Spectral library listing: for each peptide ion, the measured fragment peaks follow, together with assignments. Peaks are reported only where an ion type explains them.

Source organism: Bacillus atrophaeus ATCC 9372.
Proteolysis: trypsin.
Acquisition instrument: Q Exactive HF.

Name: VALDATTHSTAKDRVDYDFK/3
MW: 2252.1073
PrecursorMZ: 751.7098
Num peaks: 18
171.112 43 b2
229.119 14 LD internal
276.172 13 y2-H2O
294.181 100 y2
399.223 13 b4
572.266 21 y4
695.009 21 y18^3
791.387 29 y13^2
841.912 26 y14^2
892.433 38 y15^2
927.950 36 y16^2
942.465 14 y7
980.478 44 b18^2
985.456 36 y17^2
1033.498 16 y18-NH3^2
1042.005 48 y18^2
1077.517 13 y19^2
1078.022 22 y19^2 isotope
Estimated confidence: 99%

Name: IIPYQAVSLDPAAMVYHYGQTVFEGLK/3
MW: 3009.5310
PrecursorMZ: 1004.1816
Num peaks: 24
233.128 45 PY-CO internal
261.123 39 PY internal
316.148 13 SLD internal
317.217 19 y3
389.180 88 PYQ internal
460.217 69 PYQA internal
559.289 32 PYQAV internal
593.327 21 y5
836.408 12 y14^2
871.918 12 y15^2
955.977 100 y17^2
978.527 40 y9
1013.480 30 y18^2
1070.024 12 y19^2
1113.551 64 y20^2
1141.591 33 y10
1163.102 31 y21^2
1198.615 35 y22^2
1254.113 12 y23-NH3^2
1278.648 31 y11
1441.704 39 y12
1540.751 19 y13
1671.797 12 y14
1910.939 24 y17
Estimated confidence: 99%

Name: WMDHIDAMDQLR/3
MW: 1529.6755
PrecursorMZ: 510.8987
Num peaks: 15
110.071 33 imm. H
159.091 66 imm. W
175.118 33 y1
253.092 22 DH internal
288.203 11 y2
384.133 35 MDH internal
399.234 11 y3-NH3
416.261 49 y3
531.288 67 y4
549.774 20 y9^2
662.329 32 y5
672.802 15 y11^2
733.368 52 y6
848.392 100 y7
961.479 36 y8
Estimated confidence: 99%

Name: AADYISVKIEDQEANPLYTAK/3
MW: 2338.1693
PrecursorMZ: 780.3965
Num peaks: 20
258.108 100 b3
319.197 27 y3
393.176 41 a4
421.170 26 b4
482.259 32 y4
506.255 14 a5
534.253 14 b5
595.338 15 y5
692.392 68 y6
801.406 14 y14-H2O^2
806.439 37 y7
810.406 17 y14^2
877.466 38 y8
903.460 36 y16^2
929.479 14 b17^2
1006.508 30 y9
1117.544 16 y10-NH3
1134.569 23 y10
1378.628 34 y12
1491.710 39 y13
Estimated confidence: 99%

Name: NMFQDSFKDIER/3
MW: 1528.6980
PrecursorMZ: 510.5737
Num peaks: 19
120.081 100 imm. F
175.119 25 y1
218.095 24 a2
235.108 6 SF internal
246.091 7 b2
276.134 9 FQ internal
417.242 16 y3
447.734 8 y7^2
496.252 8 y8-H2O^2
505.253 18 y8^2
532.270 29 y4
560.272 17 y9-H2O^2
560.770 41 y9-NH3^2
569.278 15 y9^2
642.814 35 y10^2
660.365 15 y5
807.428 9 y6
894.469 19 y7
1009.492 28 y8
Estimated confidence: 99%